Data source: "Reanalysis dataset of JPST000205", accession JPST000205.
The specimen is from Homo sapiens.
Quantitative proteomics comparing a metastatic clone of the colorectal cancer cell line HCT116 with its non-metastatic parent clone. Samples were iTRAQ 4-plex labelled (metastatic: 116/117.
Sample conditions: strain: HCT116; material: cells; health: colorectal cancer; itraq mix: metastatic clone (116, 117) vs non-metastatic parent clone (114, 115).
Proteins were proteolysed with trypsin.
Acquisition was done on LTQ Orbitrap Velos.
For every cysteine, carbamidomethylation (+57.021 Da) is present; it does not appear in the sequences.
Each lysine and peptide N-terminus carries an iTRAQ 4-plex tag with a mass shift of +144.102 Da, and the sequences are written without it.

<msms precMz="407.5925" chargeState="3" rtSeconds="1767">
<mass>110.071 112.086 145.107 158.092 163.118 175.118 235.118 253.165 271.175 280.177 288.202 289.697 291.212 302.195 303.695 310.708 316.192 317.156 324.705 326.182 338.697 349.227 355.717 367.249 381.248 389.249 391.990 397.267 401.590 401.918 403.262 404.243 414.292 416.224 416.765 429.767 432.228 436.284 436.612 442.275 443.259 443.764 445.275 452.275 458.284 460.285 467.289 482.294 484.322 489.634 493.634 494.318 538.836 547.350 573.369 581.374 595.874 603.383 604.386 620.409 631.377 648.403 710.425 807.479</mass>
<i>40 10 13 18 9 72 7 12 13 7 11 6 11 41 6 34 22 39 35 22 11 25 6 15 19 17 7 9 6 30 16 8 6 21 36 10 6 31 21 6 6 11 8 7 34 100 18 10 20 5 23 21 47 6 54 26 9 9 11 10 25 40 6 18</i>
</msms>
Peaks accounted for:
mz,ion
110.07,immonium H
112.09,immonium R-NH3
145.11,cleaved tag
158.09,y1-NH3
175.12,y1
235.12,internal PH
271.18,y2-NH3
288.20,y2
316.19,b4-NH3(2+)
324.71,b4(2+)
355.72,y6(2+)
381.25,b5(2+)
389.25,y3
397.27,b2-NH3
401.59,parent-H2O(3+)
401.92,parent-NH3(3+)
404.24,y7(2+)
414.29,b2
416.77,b6(2+)
442.28,y4-H2O
443.26,y4-NH3
458.28,b7-H2O(2+)
460.29,y4
467.29,b7(2+)
482.29,y8(2+)
494.32,b3-NH3
573.37,y5
620.41,a4
631.38,b4-NH3
648.40,b4
710.43,y6
807.48,y7
Shortlist:
- IRPHIATLR, 99%
Precursor error: -6.4 ppm; Backbone bonds with an ion: 8 of 8; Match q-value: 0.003; Taxon: Homo sapiens; Residues whose order the peaks leave open: none